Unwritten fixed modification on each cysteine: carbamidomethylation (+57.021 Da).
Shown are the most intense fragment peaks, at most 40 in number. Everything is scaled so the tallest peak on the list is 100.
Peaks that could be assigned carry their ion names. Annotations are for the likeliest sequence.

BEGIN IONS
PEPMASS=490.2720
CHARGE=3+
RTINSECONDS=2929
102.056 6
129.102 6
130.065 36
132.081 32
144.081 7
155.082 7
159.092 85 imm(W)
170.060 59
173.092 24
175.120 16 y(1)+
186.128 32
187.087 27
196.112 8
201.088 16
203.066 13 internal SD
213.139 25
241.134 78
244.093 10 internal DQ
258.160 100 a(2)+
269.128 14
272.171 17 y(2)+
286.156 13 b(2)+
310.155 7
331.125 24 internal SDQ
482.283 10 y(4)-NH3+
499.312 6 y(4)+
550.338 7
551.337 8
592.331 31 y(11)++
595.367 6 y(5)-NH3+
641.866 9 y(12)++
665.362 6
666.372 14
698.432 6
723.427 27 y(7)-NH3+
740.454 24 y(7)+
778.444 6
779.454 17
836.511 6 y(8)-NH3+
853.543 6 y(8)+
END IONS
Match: WVSDQIGAIARPR - confident, 99%
Elemental formula: C65H105N21O18; Calculated monoisotopic mass: 1467.7946 Da; Intensity explained: 48%; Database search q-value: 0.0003; Measured neutral mass: 1467.794 Da

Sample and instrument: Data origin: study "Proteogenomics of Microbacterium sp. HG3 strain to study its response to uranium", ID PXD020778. Sample: Microbacterium sp. Sample details: strain: HG3. The sample was digested using trypsin. Data acquired on Q Exactive HF.